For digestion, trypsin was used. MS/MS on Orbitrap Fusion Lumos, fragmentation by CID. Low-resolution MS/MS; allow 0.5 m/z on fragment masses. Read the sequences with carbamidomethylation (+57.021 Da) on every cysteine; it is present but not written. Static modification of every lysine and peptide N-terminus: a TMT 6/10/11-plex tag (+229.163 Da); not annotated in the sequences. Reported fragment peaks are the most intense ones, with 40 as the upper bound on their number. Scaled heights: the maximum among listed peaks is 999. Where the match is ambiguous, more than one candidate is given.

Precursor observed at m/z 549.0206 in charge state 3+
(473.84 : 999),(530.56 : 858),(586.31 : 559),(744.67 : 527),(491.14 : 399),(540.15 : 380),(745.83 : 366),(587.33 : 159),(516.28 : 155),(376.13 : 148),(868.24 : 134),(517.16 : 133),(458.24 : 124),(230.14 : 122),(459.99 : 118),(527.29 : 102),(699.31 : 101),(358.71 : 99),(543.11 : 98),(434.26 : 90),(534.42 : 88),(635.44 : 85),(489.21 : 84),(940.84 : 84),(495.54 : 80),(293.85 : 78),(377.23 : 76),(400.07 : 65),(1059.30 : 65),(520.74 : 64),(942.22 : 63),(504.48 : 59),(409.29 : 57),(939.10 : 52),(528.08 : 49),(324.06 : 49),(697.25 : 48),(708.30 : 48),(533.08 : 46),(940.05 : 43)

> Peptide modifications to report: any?
No reportable modification.

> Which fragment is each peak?
358.71 b2^2
376.13 y1
409.29 b3^2
473.84 b4^2
489.21 y2
520.74 y7-18^2
530.56 b5^2
543.11 precursor-18^3
586.31 y3
635.44 b7^2
699.31 y4 or b2-17

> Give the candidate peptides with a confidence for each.
KETEIPLK (99%)

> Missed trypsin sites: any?
1, located after K1.

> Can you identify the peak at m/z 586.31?
m/z 586.31 = y3; the last 3 residues (PLK), charge 1+.